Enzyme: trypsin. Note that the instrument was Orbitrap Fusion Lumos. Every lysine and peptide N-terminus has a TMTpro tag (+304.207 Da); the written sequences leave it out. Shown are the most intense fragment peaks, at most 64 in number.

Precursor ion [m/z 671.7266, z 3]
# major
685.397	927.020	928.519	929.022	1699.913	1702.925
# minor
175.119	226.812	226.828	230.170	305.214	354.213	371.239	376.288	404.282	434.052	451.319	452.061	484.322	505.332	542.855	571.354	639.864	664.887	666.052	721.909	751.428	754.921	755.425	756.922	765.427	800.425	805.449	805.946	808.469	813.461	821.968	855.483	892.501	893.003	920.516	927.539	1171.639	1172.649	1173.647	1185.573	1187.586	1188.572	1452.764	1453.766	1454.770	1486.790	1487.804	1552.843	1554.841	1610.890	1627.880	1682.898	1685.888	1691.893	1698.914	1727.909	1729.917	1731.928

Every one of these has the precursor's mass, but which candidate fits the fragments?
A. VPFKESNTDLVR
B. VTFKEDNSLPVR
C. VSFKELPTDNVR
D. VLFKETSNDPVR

Selected: B, VTFKEDNSLPVR.

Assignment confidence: 0.99
Annotated peaks: {"175.119": "y1", "305.214": "cleaved tag", "354.213": "y3-NH3", "371.239": "y3", "376.288": "a1", "404.282": "b1", "484.322": "y4", "505.332": "b2", "542.855": "b4^2", "571.354": "y5", "664.887": "b6^2", "666.052": "parent-NH3^3", "685.397": "y6", "721.909": "b7^2", "754.921": "y10^2", "755.425": "y10^2 isotope", "765.427": "b8^2", "800.425": "y7", "805.449": "y11^2", "805.946": "y11^2 isotope", "813.461": "b9-NH3^2", "821.968": "b9^2"}